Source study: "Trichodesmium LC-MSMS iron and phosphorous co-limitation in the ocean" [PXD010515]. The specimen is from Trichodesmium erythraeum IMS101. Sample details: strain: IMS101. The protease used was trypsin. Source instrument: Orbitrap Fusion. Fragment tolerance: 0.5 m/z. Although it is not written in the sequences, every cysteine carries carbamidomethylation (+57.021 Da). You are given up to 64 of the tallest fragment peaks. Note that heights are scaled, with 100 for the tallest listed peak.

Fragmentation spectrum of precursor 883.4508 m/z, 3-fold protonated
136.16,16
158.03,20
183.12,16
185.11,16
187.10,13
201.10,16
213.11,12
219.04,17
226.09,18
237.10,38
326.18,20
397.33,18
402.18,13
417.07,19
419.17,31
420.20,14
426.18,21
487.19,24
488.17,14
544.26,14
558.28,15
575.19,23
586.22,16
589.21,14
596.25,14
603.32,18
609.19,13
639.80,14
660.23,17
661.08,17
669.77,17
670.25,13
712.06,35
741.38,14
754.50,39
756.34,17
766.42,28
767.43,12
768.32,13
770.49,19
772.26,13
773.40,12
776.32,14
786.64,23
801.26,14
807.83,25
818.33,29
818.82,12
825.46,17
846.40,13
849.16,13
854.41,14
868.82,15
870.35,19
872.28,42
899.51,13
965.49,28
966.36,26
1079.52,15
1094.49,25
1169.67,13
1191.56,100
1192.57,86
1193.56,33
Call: LVLAMGGETPIEM(ox)VPGAAEYAIPFR (confidence 55%); LVLAM(ox)GGETPIEMVPGAAEYAIPFR (confidence 35%)
Localization is not certain.
Protein's organism: Trichodesmium erythraeum
Fragment annotation for the first candidate: 419.17 (y3); 603.32 (y5); 766.42 (y6); 1094.49 (y10); 1191.56 (y11); 596.25 (y11 2+); 213.11 (b2); 326.18 (b3); 397.33 (b4); 872.28 (b9); 158.03 (y1-NH3); 402.18 (y3-NH3); 854.41 (b9-H2O); 185.11 (a2); 136.16 (imm Y); 767.43 (y6 iso1); 1192.57 (y11 iso1)